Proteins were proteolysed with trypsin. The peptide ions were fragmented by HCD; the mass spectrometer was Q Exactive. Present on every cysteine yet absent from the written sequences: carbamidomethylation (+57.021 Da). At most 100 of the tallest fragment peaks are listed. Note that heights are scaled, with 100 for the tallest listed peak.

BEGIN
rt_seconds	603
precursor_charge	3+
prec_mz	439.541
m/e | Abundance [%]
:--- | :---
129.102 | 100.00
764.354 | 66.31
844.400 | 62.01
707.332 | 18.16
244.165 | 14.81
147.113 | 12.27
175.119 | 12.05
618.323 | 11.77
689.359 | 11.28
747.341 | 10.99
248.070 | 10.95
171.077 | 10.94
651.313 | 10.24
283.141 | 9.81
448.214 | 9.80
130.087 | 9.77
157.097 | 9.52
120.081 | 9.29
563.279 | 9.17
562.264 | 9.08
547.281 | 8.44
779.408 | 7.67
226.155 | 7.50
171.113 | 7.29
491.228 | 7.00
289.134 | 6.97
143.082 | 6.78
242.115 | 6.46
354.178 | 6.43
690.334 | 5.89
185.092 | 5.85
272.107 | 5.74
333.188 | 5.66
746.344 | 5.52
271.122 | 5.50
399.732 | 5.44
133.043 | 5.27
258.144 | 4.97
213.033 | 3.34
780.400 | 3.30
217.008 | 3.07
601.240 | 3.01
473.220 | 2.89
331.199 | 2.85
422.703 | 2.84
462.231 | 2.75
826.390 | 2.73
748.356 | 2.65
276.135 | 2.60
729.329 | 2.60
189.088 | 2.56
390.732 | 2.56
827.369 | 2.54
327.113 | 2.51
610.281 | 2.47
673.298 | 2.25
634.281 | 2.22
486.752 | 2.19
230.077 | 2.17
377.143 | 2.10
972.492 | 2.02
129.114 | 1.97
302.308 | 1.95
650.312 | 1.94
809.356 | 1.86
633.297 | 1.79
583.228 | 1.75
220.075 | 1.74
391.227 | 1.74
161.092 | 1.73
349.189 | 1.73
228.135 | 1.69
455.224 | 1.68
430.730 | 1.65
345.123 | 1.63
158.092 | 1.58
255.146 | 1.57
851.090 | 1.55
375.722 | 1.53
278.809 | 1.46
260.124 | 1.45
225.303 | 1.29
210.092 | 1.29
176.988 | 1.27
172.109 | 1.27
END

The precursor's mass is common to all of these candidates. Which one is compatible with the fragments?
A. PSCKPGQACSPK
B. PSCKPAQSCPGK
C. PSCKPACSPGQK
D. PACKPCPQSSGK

A fits best. Matched b and y ions per candidate: 16 for A, 10 for B, 10 for C and 2 for D.

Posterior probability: 0.99
Explained peaks:
  129.102 y(1)-H2O
  130.087 y(1)-NH3
  133.043 C(cam) immonium
  147.113 y(1)
  157.097 a(2)
  185.092 b(2)
  226.155 y(2)-H2O
  244.165 y(2)
  283.141 int(PGQ)
  327.113 b(3)-H2O
  331.199 y(3)
  345.123 b(3)
  354.178 int(PGQA)
  422.703 y(8) 2+
  473.220 b(4)
  486.752 y(9) 2+
  491.228 y(4)
  562.264 y(5)
  601.240 int(PGQACS)
  610.281 y(11) 2+
  673.298 y(6)-NH3
  690.334 y(6)
  729.329 y(7)-H2O
  747.341 y(7)
  809.356 b(8)-NH3
  826.390 b(8)
  827.369 y(8)-NH3
  844.400 y(8)
  972.492 y(9)